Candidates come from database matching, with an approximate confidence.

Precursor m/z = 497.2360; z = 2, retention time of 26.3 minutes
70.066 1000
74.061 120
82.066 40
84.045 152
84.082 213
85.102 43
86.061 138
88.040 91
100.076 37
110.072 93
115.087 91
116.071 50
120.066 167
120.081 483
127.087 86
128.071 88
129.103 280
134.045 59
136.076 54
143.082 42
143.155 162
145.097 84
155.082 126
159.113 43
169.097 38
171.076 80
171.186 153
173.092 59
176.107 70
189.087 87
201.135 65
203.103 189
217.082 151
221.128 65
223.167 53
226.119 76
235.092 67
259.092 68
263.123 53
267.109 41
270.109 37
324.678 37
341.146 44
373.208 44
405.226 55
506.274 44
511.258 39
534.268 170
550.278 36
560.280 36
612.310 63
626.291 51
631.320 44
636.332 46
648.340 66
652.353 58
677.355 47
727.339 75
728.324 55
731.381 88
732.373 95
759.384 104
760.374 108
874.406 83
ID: FTREPQDT
Match confidence: firm
Molecular formula: C42H64N12O16 | Monoisotopic mass: 992.4563 Da | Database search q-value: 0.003 | Protein match: Clusterin (CLU, P10909) | Protein positions: 196-203
Assignments:
  70.066 Imm-P
  120.081 Imm-F
  534.268 b4
  120.066 y1
  84.045 Imm-E-H2O
  217.082 y2-H2O
  74.061 Imm-T
  759.384 b6
  88.040 Imm-D
  731.381 a6
  874.406 b7
  727.339 y6-H2O
  235.092 y2
  221.128 a2
  728.324 y6-NH3
  405.226 b3
  631.320 b5
  341.146 internal PQD
  506.274 a4

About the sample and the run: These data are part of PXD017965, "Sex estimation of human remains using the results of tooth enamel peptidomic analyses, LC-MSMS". The analysed material came from Homo sapiens. Conditions of this sample: material: tooth enamel (archaeological remains). The peptides went into the measurement without being digested by a protease. Data acquired on Q Exactive.